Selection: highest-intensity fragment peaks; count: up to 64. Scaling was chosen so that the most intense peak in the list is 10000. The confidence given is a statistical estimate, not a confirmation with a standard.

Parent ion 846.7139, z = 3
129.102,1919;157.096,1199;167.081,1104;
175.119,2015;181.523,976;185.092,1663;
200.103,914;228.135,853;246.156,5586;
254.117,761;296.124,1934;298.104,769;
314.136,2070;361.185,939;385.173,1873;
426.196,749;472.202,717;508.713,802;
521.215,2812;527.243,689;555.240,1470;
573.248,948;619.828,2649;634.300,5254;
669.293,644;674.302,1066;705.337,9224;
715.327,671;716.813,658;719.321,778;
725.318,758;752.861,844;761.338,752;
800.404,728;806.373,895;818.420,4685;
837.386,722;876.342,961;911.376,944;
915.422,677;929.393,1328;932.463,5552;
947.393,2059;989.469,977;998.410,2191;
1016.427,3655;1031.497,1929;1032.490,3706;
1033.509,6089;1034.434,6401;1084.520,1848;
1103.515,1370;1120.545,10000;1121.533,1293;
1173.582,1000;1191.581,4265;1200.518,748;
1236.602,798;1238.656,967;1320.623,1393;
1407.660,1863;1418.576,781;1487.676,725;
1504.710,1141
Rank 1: EGEKETSDASPSEASTNLALC(cam)DAR (almost certain)
Formula: C100H164N30O45S
Precursor error: +0.4 ppm
Explained intensity: 76%
Bonds covered: 18 of 23
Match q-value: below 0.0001
Protein match: SWI2/SNF2-containing protein RAD16 (RAD16, S8GFC4)
Location: 1100-1123
Taxon: Toxoplasma gondii
Observed mass: 2537.120 Da
Ion assignments:
129.102,1919 ?;157.096,1199 internal-SP-CO;167.081,1104 internal-SP-H2O;
175.119,2015 y1+;181.523,976 ?;185.092,1663 internal-SP;
200.103,914 ?;228.135,853 internal-NL;246.156,5586 y2+;
254.117,761 ?;296.124,1934 internal-PSE-H2O;298.104,769 b3-H2O+;
314.136,2070 internal-PSE;361.185,939 y3+;385.173,1873 internal-PSEA;
426.196,749 b4-H2O+;472.202,717 internal-PSEAS;508.713,802 b10-H2O++;
521.215,2812 y4+;527.243,689 ?;555.240,1470 b5-H2O+;
573.248,948 b5+;619.828,2649 ?;634.300,5254 y5+;
669.293,644 ?;674.302,1066 b6+;705.337,9224 y6+;
715.327,671 ?;716.813,658 ?;719.321,778 ?;
725.318,758 ?;752.861,844 y14++;761.338,752 b7+;
800.404,728 y7-H2O+;806.373,895 ?;818.420,4685 y7+;
837.386,722 ?;876.342,961 ?;911.376,944 ?;
915.422,677 ?;929.393,1328 b9-H2O+;932.463,5552 y8+;
947.393,2059 b9+;989.469,977 ?;998.410,2191 ?;
1016.427,3655 b10-H2O+;1031.497,1929 ?;1032.490,3706 ?;
1033.509,6089 y9+;1034.434,6401 b10+;1084.520,1848 ?;
1103.515,1370 y10-NH3+;1120.545,10000 y10+;1121.533,1293 ?;
1173.582,1000 y11-H2O+;1191.581,4265 y11+;1200.518,748 b12-H2O+;
1236.602,798 ?;1238.656,967 ?;1320.623,1393 y12+;
1407.660,1863 y13+;1418.576,781 ?;1487.676,725 y14-NH3+;
1504.710,1141 y14+

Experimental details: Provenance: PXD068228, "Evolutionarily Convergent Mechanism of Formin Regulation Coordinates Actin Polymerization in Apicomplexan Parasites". The sample under study is from Toxoplasma gondii ME49. Recorded for this sample: strain: ME49; extract: in-gel tryptic digest. Digestion was done with trypsin. The instrument was Orbitrap Eclipse.